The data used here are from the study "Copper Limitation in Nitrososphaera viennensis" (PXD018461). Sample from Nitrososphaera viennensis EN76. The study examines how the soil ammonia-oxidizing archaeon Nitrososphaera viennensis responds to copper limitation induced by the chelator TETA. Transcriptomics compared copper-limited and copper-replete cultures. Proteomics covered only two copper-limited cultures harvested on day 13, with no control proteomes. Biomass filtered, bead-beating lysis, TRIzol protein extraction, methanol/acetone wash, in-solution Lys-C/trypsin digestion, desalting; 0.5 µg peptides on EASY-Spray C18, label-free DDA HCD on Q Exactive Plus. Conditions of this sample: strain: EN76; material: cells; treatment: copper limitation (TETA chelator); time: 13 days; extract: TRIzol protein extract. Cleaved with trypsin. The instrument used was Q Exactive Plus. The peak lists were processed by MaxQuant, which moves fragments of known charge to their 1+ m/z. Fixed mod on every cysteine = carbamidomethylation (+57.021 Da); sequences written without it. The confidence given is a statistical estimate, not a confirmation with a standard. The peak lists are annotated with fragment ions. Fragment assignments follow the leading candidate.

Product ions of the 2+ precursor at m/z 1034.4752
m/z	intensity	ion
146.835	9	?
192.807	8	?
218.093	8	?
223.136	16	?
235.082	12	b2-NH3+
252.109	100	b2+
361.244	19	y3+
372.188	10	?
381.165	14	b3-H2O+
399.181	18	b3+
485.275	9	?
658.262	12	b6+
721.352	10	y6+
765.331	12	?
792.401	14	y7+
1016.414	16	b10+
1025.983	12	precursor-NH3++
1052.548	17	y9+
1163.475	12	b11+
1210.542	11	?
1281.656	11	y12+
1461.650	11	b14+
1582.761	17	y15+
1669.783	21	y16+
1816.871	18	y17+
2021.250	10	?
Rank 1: HNFSGDESAAFLANMDTLK (confidence 0.98)
Modified residues: none
Molecular formula: C89H134N24O31S
Cleavages seen: 11 of 18
Species: Nitrososphaera viennensis
Measured neutral mass: 2066.936 Da
Termini: one end was not made by the enzyme
Stretches of unproven order: H1-N2, G5-D6, S8-A10, M15-D16, T17-K19